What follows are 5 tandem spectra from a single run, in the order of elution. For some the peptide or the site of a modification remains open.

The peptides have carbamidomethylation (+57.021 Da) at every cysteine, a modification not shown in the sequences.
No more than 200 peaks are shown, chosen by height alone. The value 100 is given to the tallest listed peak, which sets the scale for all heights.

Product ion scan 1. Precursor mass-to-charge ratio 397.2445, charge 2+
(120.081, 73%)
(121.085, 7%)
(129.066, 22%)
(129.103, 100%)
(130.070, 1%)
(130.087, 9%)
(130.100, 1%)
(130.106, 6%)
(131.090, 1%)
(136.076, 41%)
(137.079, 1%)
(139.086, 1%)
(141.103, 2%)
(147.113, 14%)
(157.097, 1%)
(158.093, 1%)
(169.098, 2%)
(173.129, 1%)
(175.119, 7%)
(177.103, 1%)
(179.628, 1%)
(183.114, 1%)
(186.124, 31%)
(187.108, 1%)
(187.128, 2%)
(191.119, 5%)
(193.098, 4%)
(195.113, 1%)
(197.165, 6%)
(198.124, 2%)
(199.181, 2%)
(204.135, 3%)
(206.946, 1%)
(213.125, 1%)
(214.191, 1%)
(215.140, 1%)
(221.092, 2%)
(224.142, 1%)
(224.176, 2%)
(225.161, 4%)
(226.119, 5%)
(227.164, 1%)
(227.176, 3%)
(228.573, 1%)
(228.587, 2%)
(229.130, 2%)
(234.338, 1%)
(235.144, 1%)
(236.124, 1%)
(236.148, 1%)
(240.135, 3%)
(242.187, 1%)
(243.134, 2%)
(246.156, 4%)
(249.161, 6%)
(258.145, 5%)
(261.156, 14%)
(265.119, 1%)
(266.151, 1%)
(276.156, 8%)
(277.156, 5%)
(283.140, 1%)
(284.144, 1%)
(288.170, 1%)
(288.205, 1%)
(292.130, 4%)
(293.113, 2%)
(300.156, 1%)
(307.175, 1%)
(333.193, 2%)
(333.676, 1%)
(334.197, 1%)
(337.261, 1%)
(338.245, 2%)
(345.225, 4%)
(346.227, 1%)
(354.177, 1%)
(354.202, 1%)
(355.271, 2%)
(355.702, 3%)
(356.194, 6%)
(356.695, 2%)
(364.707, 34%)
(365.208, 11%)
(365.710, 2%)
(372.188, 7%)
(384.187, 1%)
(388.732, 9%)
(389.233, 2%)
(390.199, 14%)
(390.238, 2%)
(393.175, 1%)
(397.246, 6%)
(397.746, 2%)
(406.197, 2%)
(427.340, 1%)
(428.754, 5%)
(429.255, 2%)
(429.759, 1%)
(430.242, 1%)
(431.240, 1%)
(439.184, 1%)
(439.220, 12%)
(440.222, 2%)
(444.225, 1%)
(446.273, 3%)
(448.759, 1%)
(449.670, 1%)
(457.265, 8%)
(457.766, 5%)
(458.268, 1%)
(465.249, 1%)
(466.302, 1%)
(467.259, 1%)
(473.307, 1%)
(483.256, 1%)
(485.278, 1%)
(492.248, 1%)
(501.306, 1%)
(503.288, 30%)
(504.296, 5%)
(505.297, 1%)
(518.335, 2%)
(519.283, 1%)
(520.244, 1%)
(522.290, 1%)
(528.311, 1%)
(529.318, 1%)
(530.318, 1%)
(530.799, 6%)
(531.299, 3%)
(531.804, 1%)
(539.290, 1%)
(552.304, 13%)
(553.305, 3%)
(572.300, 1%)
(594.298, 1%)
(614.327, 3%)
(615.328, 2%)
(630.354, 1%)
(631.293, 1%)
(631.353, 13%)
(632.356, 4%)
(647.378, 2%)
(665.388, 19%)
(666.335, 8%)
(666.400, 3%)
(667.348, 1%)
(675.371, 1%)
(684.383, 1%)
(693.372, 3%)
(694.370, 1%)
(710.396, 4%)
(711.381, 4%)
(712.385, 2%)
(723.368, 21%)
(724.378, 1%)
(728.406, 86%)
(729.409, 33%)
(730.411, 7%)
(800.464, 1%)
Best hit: KLIYGTV (uncertain, 40%); else something unlisted (uncertain, 60%)
Peak identities:
mz,ion
136.076,imm(Y)
137.079,imm(Y)+i
214.191,a2
224.176,b2-H2O
225.161,b2-NH3
242.187,b2
258.145,y3-H2O
276.156,y3
337.261,b3-H2O
338.245,b3-NH3
355.271,b3
388.732,parent-NH3²⁺
389.233,parent-NH3²⁺+i
397.246,parent²⁺
397.746,parent²⁺+i
439.220,y4
440.222,y4+i
501.306,b4-NH3
518.335,b4
552.304,y5
553.305,y5+i
647.378,y6-H2O
665.388,y6

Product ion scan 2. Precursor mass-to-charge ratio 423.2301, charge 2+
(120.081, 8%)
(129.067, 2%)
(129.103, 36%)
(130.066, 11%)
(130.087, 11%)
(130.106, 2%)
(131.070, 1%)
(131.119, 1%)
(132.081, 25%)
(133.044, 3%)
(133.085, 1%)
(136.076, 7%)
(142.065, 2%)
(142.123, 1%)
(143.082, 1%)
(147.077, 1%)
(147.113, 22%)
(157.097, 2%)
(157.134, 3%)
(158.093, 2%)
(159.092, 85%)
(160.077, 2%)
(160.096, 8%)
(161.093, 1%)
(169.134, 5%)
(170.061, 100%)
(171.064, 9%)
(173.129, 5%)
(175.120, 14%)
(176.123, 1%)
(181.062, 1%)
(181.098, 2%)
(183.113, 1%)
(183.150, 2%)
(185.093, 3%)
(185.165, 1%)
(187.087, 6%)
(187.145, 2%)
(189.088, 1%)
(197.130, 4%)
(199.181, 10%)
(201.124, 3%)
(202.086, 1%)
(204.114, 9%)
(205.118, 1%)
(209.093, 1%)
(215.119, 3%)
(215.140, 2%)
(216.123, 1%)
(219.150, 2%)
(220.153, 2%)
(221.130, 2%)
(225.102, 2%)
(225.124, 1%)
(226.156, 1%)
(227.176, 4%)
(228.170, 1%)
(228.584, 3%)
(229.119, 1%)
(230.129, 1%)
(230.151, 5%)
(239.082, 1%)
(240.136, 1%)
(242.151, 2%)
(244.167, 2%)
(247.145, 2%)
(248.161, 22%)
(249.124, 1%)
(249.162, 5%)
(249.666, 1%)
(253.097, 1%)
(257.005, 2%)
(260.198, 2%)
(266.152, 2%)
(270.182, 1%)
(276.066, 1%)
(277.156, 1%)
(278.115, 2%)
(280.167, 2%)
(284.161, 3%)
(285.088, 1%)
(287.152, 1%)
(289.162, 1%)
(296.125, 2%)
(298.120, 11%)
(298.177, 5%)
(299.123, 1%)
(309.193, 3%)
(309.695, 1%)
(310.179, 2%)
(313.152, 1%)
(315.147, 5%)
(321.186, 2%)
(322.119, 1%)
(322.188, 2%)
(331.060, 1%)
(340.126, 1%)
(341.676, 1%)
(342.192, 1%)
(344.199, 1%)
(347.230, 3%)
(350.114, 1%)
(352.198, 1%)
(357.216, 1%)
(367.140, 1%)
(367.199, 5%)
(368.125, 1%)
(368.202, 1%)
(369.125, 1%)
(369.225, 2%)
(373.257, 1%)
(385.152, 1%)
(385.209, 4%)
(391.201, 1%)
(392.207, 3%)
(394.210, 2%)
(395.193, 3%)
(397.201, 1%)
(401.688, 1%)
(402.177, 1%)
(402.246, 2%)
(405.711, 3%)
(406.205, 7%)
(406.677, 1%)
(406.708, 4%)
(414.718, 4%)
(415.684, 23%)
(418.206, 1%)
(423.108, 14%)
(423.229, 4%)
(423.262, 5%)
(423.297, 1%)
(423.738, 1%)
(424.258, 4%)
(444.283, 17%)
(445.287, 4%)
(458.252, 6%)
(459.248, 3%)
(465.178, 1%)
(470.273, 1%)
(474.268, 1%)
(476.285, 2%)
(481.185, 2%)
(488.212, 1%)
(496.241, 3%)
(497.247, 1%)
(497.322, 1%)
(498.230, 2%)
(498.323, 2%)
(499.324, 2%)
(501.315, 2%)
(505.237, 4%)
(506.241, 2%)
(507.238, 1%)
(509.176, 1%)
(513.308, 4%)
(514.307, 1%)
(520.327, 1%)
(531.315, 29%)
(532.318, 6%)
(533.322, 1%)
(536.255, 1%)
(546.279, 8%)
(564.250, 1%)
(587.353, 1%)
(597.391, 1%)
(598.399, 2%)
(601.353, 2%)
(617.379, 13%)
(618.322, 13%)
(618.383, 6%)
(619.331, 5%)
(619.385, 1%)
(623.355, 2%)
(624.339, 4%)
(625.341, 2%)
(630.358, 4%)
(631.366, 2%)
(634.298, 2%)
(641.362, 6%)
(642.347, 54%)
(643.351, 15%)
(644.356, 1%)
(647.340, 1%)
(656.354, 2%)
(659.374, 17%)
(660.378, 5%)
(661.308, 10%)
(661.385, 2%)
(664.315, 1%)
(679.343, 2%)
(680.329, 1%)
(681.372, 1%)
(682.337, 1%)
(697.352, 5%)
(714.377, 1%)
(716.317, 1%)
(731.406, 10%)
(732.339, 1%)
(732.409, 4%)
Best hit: WQSPSIK (secure, 99%)
Modified residues: none; Precursor mass error: +1.6 ppm; Cleavages seen: 6 of 6; From protein: Laminin subunit alpha-2 (LAMA2, P24043); Order not fixed by the main ion series: none
Peak identities:
mz,ion
129.103,y1-H2O
130.087,y1-NH3
130.106,y1-H2O+i
147.113,y1
159.092,imm(W)
160.096,imm(W)+i
260.198,y2
280.167,int(PSI-H2O)
287.152,a2
298.120,b2-NH3
298.177,int(PSI)
299.123,b2-NH3+i
313.152,int(QSP)
315.147,b2
321.186,y6-H2O²⁺
347.230,y3
385.152,b3-NH3
385.209,int(SPSI)
402.177,b3
414.718,parent-NH3²⁺
423.229,parent²⁺
444.283,y4
445.287,y4+i
513.308,y5-H2O
514.307,y5-H2O+i
531.315,y5
532.318,y5+i
533.322,y5+2i
641.362,y6-H2O
642.347,y6-NH3
643.351,y6-NH3+i
644.356,y6-NH3+2i
659.374,y6
660.378,y6+i
661.385,y6+2i

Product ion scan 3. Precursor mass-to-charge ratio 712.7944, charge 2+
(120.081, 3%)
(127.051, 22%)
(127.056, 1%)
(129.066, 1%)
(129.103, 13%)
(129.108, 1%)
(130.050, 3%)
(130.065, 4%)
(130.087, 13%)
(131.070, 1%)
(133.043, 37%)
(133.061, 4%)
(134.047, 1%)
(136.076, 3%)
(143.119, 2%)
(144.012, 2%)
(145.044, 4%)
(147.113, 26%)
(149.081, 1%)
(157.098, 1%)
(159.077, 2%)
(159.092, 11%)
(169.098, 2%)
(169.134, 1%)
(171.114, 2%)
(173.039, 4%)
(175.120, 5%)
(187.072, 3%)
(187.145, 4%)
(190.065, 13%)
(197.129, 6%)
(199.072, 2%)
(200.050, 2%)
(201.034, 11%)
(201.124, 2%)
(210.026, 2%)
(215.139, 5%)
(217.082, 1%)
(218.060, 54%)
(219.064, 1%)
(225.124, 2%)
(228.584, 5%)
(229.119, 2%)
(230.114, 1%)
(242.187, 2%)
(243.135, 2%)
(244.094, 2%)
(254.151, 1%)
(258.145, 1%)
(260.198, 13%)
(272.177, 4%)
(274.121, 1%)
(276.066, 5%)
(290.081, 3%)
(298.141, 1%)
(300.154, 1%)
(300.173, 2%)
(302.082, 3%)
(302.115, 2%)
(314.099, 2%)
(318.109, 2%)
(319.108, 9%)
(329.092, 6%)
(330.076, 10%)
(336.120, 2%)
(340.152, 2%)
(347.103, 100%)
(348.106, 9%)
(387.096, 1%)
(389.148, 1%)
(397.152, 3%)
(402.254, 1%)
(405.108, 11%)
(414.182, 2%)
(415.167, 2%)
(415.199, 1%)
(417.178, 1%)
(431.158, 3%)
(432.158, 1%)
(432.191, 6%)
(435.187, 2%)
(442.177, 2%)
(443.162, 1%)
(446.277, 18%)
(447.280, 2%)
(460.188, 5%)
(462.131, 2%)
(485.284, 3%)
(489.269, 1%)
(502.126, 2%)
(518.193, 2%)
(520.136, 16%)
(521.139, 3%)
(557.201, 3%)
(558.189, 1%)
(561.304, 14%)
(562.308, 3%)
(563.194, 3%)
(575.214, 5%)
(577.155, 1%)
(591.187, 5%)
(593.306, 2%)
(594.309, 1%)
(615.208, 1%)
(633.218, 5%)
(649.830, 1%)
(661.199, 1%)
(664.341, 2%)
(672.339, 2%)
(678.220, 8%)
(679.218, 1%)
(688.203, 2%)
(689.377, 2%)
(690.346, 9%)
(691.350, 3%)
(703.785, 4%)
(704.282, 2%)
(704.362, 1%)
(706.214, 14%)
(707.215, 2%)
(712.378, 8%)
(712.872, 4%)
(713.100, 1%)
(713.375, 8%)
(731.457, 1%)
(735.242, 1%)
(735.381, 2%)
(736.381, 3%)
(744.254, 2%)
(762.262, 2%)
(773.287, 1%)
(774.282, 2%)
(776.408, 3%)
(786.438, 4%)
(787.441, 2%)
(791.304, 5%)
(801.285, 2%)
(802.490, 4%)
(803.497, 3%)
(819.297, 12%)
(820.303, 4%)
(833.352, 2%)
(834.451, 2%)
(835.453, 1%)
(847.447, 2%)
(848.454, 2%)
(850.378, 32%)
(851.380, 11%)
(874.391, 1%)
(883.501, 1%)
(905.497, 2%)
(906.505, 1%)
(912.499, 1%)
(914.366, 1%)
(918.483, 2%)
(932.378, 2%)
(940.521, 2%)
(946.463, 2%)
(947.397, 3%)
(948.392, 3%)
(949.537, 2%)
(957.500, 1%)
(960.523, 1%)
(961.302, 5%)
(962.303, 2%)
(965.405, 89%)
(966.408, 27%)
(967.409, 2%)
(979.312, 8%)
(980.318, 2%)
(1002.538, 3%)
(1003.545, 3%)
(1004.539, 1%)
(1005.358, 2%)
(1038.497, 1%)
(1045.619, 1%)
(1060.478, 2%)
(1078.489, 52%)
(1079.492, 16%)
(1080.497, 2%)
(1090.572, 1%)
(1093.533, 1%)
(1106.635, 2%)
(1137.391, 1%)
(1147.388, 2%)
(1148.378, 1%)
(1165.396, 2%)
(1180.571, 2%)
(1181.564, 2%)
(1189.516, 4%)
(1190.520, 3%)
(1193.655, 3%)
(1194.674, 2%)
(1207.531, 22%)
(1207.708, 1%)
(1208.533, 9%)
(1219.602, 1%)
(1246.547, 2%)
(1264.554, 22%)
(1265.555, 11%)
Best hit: CGEIDCEDWIK (secure, 99%)
Modified residues: only the fixed ones; Precursor mass error: -0.4 ppm; Cleavages seen: 10 of 10; From protein: Bifunctional glutamate/proline--tRNA ligase (EPRS1, P07814); Order not fixed by the main ion series: none
Peak identities:
mz,ion
129.103,y1-H2O
130.087,y1-NH3
133.043,a1
134.047,a1+i
147.113,y1
159.077,int(GE-CO)
159.092,imm(W)
187.072,int(GE)
190.065,a2
200.050,b2-H2O
201.124,int(ID-CO)
215.139,int(EI-CO)
218.060,b2
219.064,b2+i
225.124,int(EI-H2O)
229.119,int(ID)
242.187,y2-H2O
243.135,int(EI)
260.198,y2
272.177,int(WI-CO)
274.121,int(DW-CO)
276.066,int(DC)
290.081,int(CE)
300.154,int(GEI)
300.173,int(WI)
302.115,int(DW)
319.108,a3
329.092,b3-H2O
347.103,b3
348.106,b3+i
387.096,int(DCE-H2O)
389.148,int(IDC)
405.108,int(DCE)
415.199,int(DWI)
417.178,y6-NH3²⁺
431.158,int(EDW)
432.158,int(EDW)+i
432.191,a4
442.177,b4-H2O
446.277,y3
447.280,y3+i
460.188,b4
518.193,int(EIDC)
520.136,int(DCED)
521.139,int(DCED)+i
557.201,b5-H2O
561.304,y4
562.308,y4+i
575.214,b5
591.187,int(CEDW)
672.339,y5-H2O
690.346,y5
691.350,y5+i
703.785,parent-H2O²⁺
704.282,parent-H2O²⁺+i
735.242,b6
833.352,y6-NH3
850.378,y6
851.380,y6+i
947.397,y7-H2O
948.392,y7-H2O+i
961.302,b8-H2O
962.303,b8-H2O+i
965.405,y7
966.408,y7+i
967.409,y7+2i
979.312,b8
980.318,b8+i
1060.478,y8-H2O
1078.489,y8
1079.492,y8+i
1080.497,y8+2i
1147.388,b9-H2O
1165.396,b9
1189.516,y9-H2O
1190.520,y9-H2O+i
1207.531,y9
1208.533,y9+i
1246.547,y10-H2O
1264.554,y10
1265.555,y10+i

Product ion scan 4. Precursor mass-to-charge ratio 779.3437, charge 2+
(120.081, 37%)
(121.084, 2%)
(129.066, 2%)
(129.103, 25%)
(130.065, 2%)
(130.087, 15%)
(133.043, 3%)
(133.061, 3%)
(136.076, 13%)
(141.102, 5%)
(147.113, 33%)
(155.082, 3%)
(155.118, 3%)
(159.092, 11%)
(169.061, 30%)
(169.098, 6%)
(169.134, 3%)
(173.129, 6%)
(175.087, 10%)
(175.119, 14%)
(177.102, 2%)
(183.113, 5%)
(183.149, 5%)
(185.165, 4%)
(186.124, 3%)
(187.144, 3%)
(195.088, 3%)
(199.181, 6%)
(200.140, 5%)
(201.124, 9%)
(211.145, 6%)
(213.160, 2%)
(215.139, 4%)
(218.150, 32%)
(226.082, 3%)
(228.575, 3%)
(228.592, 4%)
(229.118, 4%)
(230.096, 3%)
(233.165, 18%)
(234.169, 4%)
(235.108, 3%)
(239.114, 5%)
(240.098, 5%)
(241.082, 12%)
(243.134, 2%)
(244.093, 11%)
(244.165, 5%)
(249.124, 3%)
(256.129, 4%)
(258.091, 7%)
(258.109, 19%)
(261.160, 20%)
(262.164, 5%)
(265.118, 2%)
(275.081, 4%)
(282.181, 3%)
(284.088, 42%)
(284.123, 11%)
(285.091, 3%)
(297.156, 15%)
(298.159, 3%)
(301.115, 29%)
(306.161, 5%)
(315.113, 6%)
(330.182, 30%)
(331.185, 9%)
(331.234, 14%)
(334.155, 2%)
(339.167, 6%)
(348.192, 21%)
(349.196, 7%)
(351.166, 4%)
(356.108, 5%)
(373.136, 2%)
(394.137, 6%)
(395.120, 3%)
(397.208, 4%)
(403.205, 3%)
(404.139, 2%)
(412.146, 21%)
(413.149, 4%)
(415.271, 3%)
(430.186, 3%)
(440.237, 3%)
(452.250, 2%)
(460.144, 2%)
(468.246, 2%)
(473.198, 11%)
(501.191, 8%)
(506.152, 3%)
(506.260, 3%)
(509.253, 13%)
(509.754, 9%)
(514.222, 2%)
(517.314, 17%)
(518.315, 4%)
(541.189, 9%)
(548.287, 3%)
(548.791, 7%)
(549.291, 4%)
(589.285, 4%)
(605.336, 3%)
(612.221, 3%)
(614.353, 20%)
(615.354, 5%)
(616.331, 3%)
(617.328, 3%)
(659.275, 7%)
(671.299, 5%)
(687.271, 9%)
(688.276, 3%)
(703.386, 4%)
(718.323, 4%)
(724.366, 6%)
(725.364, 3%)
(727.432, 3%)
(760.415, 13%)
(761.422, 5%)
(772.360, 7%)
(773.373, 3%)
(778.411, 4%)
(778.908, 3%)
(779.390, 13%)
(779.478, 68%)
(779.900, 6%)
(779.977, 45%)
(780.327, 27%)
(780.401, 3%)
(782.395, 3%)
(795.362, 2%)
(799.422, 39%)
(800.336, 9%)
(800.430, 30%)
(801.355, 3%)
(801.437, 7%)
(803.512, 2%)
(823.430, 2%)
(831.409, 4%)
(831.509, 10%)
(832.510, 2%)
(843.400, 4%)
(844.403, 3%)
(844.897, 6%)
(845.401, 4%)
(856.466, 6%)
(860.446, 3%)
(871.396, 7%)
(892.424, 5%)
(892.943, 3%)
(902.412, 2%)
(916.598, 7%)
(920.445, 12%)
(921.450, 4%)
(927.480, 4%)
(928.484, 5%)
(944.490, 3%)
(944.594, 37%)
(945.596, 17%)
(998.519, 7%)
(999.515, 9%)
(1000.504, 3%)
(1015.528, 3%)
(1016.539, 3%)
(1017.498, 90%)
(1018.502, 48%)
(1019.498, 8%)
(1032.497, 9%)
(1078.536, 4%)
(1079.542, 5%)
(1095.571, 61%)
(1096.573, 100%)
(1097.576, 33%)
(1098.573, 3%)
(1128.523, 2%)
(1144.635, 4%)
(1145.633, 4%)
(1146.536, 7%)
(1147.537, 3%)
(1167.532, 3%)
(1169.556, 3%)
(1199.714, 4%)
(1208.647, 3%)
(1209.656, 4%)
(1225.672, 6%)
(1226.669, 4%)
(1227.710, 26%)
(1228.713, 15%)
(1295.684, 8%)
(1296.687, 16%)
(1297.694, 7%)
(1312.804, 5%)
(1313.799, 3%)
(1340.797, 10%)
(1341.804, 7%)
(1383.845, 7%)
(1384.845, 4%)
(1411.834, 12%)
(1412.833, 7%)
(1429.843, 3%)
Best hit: AN[Ammonia-loss]DQEPCGWWLAK (favoured, 65%); else ANDQ[Ammonia-loss]EPCGWWLAK (outside chance, 10%); else something unlisted (outside chance, 25%)
Localization is not certain.
Peak identities for the leading candidate:
mz,ion
129.103,y1-H2O
130.087,y1-NH3
133.043,imm(C(cam))
147.113,y1
159.092,imm(W)
169.061,b2
200.140,y2-H2O
201.124,y2-NH3
218.150,y2
284.088,b3
285.091,b3+i
315.113,int(PCG)
331.234,y3
373.136,int(DQE)
394.137,b4-H2O
395.120,b4-NH3
404.139,int(CGW)
412.146,b4
413.149,b4+i
430.186,int(GWW)
501.191,int(PCGW)
509.253,y8²⁺
509.754,y8²⁺+i
517.314,y4
518.315,y4+i
541.189,b5
687.271,int(PCGWW)
688.276,int(PCGWW)+i
703.386,y5
760.415,y6
761.422,y6+i
920.445,y7
921.450,y7+i
1017.498,y8
1018.502,y8+i
1019.498,y8+2i
1128.523,y9-H2O
1146.536,y9
1147.537,y9+i

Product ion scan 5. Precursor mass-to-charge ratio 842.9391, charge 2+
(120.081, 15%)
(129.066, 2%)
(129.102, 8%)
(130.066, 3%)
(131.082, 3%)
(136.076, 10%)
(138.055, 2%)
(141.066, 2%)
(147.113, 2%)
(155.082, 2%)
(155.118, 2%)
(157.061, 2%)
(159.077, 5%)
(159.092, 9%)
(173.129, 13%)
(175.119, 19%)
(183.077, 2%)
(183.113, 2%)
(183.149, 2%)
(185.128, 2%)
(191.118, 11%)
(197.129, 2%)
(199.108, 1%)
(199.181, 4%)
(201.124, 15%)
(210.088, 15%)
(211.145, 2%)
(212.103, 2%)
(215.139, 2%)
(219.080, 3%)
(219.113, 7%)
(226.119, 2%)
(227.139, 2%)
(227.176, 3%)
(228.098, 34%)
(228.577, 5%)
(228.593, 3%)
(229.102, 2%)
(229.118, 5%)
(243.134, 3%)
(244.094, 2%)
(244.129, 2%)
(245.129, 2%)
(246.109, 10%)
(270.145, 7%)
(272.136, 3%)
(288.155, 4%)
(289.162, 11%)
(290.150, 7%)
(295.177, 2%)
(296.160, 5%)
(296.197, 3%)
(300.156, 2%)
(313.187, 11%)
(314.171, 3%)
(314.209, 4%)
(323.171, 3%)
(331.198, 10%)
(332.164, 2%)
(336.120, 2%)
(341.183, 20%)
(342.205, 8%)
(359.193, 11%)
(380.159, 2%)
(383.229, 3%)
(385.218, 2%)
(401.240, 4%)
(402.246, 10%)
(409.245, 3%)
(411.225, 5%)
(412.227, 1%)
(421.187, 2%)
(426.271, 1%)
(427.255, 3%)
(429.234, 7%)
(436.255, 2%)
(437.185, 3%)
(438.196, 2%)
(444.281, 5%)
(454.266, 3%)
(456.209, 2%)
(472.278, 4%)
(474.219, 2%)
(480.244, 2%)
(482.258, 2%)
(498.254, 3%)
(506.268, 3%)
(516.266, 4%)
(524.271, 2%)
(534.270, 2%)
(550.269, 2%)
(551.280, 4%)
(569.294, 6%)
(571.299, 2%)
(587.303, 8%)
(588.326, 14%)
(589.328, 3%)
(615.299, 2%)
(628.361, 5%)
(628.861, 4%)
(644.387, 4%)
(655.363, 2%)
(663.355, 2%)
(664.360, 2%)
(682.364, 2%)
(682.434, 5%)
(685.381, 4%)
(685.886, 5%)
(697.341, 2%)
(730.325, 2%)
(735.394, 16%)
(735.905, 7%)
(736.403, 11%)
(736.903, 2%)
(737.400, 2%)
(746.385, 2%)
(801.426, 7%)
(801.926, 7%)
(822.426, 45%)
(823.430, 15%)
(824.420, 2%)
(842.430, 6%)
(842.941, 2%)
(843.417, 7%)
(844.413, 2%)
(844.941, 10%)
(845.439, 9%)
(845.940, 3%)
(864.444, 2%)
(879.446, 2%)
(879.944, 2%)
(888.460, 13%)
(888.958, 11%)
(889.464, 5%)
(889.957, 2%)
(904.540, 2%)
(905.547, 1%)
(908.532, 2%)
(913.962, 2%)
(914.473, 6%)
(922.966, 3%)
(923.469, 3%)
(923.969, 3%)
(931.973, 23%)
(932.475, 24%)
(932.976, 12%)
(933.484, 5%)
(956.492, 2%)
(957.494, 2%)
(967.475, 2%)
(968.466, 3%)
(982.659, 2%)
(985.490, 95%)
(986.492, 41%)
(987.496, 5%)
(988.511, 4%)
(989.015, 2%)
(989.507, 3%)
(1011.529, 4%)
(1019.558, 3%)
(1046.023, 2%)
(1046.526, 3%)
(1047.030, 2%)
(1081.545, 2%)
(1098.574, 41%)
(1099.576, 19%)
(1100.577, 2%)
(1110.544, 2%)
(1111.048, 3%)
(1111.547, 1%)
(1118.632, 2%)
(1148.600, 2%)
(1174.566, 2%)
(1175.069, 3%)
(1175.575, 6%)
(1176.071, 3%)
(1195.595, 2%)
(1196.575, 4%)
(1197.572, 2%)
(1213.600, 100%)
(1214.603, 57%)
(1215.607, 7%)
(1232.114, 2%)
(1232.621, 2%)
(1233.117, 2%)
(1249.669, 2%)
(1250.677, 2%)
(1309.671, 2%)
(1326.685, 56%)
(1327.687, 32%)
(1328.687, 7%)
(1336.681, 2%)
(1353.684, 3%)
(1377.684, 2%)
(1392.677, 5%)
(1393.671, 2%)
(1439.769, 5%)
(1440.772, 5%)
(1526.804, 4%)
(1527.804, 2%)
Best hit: ASSLLDIYSFWLNR (secure, 99%)
Modified residues: none; Precursor mass error: +0.9 ppm; Cleavages seen: 12 of 13; From protein: Isoform 3 of Nucleolar and coiled-body phosphoprotein 1 (NOLC1, Q14978-3); Order not fixed by the main ion series: A1-S2
Peak identities:
mz,ion
120.081,imm(F)
131.082,a2
136.076,imm(Y)
141.066,b2-H2O
159.077,b2
159.092,imm(W)
173.129,int(SL-CO)
175.119,y1
183.113,int(SL-H2O)
199.181,int(LL-CO)
201.124,int(SL)
227.176,int(LL)
228.098,b3-H2O
229.102,b3-H2O+i
229.118,int(LD)
246.109,b3
270.145,int(SSL-H2O)
272.136,y2-NH3
288.155,int(SSL)
289.162,y2
296.197,int(SLL-H2O)
314.209,int(SLL)
331.198,a4
341.183,b4-H2O
342.205,int(LLD)
359.193,b4
385.218,y3-NH3
401.240,int(SSLL)
402.246,y3
421.187,int(SFW)
429.234,int(SLLD)
444.281,a5
454.266,b5-H2O
472.278,b5
534.270,int(SFWL)
569.294,b6-H2O
571.299,y4-NH3
587.303,b6
588.326,y4
589.328,y4+i
735.394,y5
736.403,y5+i
737.400,y5+2i
822.426,y6
823.430,y6+i
842.941,parent²⁺
967.475,y7-H2O
968.466,y7-NH3
985.490,y7
986.492,y7+i
987.496,y7+2i
1081.545,y8-NH3
1098.574,y8
1099.576,y8+i
1100.577,y8+2i
1195.595,y9-H2O
1196.575,y9-NH3
1197.572,y9-NH3+i
1213.600,y9
1214.603,y9+i
1215.607,y9+2i
1309.671,y10-NH3
1326.685,y10
1327.687,y10+i
1328.687,y10+2i
1439.769,y11
1440.772,y11+i
1526.804,y12
1527.804,y12+i

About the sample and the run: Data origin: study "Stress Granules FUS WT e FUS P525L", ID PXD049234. Origin (species): Homo sapiens. The study characterises the protein content of stress granules in a neural human cell model carrying wild-type FUS or the ALS-linked FUS P525L mutant. Stress granules induced by arsenite were immunoprecipitated through GFP-tagged G3BP1, with beads-only controls, in triplicate. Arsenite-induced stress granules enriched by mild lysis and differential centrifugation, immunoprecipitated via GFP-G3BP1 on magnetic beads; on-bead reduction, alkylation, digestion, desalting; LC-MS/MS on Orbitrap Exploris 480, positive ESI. Digestion of the proteins employed trypsin. MS2 spectra: HCD, acquired on Orbitrap Exploris 480.